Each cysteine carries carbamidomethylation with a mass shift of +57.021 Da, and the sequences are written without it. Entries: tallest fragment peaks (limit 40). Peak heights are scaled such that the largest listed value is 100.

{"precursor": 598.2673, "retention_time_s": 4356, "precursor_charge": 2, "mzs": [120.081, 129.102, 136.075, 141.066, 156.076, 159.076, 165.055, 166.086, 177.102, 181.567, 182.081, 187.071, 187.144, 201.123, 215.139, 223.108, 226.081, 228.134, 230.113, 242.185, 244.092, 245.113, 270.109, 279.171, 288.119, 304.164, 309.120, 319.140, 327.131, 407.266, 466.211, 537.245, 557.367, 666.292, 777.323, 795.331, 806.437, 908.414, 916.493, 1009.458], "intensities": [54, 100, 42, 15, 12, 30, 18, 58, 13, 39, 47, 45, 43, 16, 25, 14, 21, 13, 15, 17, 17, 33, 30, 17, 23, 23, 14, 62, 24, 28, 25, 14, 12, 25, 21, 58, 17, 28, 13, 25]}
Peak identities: Imm-F (120.081) | Imm-Y (136.075) | a2 (159.076) | y1 (182.081) | b2 (187.071) | internal-TL-CO (187.144) | internal-TL (215.139) | b3-H2O (270.109) | b3 (288.119) | y2 (319.140) | y3 (466.211) | y4 (537.245) | y5 (666.292) | y6-H2O (777.323) | y6 (795.331) | y7 (908.414) | y8 (1009.458)
Suggested sequence: GETLEEAFHY (confidence 0.99)
Mods: none
Precursor mass error: +0.6 ppm
Share of listed intensity explained: 52%
Backbone bonds with an ion: 8 of 9
Species: Homo sapiens
Precursor neutral mass: 1194.520 Da
Stretches of unproven order: G1-E2

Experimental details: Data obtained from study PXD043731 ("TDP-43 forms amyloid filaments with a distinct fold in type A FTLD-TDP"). Sample origin: Homo sapiens. Digestion protease: chymotrypsin. Instrument used: Orbitrap Eclipse. Fragmentation used: HCD.